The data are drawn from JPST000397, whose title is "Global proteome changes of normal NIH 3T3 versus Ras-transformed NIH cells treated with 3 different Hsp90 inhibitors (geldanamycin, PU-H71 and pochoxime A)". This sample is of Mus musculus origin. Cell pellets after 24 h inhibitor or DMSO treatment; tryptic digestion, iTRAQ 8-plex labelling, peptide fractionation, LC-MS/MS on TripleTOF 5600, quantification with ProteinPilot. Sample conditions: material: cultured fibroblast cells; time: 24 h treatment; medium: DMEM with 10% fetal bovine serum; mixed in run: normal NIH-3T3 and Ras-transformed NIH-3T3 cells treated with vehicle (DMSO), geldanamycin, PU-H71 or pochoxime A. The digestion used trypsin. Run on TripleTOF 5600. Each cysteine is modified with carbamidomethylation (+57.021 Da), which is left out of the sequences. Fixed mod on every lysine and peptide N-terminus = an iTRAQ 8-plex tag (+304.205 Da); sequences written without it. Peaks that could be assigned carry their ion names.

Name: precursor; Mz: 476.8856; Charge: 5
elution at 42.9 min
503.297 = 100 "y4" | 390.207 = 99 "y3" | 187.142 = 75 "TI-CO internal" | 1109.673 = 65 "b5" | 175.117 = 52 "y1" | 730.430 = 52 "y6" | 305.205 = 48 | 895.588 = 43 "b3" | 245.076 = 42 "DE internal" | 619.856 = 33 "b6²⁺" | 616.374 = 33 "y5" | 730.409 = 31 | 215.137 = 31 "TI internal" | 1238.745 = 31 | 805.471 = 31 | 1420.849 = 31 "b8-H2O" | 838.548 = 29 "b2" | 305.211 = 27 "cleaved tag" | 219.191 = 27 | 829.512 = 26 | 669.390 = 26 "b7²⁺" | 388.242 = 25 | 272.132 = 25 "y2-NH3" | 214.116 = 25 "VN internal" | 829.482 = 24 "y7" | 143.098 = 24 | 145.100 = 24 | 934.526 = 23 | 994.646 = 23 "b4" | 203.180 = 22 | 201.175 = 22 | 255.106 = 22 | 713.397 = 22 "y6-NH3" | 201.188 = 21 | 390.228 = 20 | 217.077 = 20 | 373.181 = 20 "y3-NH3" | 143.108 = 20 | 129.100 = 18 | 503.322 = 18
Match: TKGVDEVTIVNILTNR (confidence 99%)
PTMs: only the fixed ones
Formula: C90[13C]14H182N28[15N]2O32
Calculated mass: 2379.3947 Da
Mass error: -1.3 ppm
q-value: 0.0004
Protein: Annexin A2 (Anxa2, P07356)
Location: 48-63